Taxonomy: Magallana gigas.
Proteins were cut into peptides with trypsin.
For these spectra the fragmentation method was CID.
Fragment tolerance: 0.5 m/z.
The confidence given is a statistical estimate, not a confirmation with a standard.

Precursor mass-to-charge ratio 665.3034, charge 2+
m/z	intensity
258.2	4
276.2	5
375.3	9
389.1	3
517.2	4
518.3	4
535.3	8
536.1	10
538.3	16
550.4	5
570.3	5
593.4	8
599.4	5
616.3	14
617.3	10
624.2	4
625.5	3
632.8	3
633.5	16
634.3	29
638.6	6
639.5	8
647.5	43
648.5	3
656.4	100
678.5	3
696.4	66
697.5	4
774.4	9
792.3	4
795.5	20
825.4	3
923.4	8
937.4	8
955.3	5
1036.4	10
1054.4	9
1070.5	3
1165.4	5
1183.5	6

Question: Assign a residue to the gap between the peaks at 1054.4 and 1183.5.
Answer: A difference of 129.1 is observed; it matches glutamate (E), residue mass 129.0.

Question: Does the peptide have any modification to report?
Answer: Yes, as follows: oxidation on M4.

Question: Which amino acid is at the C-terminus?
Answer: Lysine (K).

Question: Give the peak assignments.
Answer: precursor-H2O^2 = 656.4, y6 = 696.4, b6 = 634.3, y7 = 795.5, y4 = 538.3, b6-H2O = 616.3, b10-H2O = 1036.4, y9^2 = 536.1, b10 = 1054.4, b8-H2O = 774.4, y3 = 375.3, y8 = 923.4, y5 = 639.5, b9-H2O = 937.4, y10^2 = 593.4, b5 = 535.3, b11 = 1183.5, y2 = 276.2, b11-H2O = 1165.4, b9 = 955.3, b5-NH3 = 518.3, b5-H2O = 517.2, y6+i = 697.5, b8 = 792.3, y2-H2O = 258.2, b4-H2O = 389.1, y9 = 1070.5, y6-H2O = 678.5

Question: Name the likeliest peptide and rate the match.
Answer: GSDM[Oxidation]QVGTYVEK
How sure: 0.99

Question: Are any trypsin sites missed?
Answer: No missed cleavages.

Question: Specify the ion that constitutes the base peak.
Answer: The ion at m/z 656.4 is precursor-H2O^2, corresponding to the whole peptide after loss of water.